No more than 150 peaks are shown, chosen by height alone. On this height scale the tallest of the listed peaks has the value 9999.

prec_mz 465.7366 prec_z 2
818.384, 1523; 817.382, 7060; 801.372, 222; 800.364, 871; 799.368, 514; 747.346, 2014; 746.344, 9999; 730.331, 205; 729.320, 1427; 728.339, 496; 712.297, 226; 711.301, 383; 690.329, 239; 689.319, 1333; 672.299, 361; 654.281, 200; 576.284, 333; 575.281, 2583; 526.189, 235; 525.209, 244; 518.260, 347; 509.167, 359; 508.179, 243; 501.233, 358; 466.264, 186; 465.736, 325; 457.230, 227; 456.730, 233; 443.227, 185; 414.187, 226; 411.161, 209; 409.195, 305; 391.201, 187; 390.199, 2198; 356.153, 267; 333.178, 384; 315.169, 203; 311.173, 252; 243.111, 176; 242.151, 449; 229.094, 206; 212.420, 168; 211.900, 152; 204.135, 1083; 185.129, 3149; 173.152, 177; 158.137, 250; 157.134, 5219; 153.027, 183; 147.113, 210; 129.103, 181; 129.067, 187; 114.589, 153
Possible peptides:
#1 LAGNGQGEGK | 99%
Modifications: none
Error: +2.1 ppm
Protein match: A-type ATP synthase subunit B (atpB, Q6LYE6)
Location: 356-365
Organism: Methanococcus maripaludis
Precursor neutral mass: 929.459 Da
Order taken from the database: none
Peak labels: 746.344 = y8; 817.382 = y9; 157.134 = a2; 185.129 = b2; 575.281 = y6; 390.199 = y4; 747.346 = y8 iso1; 818.384 = y9 iso1; 729.320 = y8-NH3; 689.319 = y7; 204.135 = y2; 799.368 = y9-H2O; 728.339 = y8-H2O; 242.151 = b3; 333.178 = y3; 672.299 = y7-NH3; 501.233 = y5-NH3; 518.260 = y5; 576.284 = y6 iso1; 465.736 = prec++; 409.195 = y9++; 158.137 = a2 iso1; 690.329 = y7 iso1; 456.730 = prec-H2O++; 457.230 = prec-H2O++ iso1; 147.113 = y1; 229.094 = internal-GNG; 315.169 = y3-H2O; 129.067 = internal-AG; 391.201 = y4 iso1; 129.103 = y1-H2O; 243.111 = internal-AGN

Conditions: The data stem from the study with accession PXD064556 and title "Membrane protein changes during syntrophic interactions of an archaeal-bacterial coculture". Species in the dataset: Nitratidesulfovibrio vulgaris str. Hildenborough and Methanococcus maripaludis S2. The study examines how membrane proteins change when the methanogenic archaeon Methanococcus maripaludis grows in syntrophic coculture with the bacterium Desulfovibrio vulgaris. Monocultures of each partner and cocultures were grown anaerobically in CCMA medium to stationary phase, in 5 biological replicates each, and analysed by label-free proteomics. Proteolytic enzyme: trypsin. Run on Orbitrap Exploris 480, fragmented with HCD.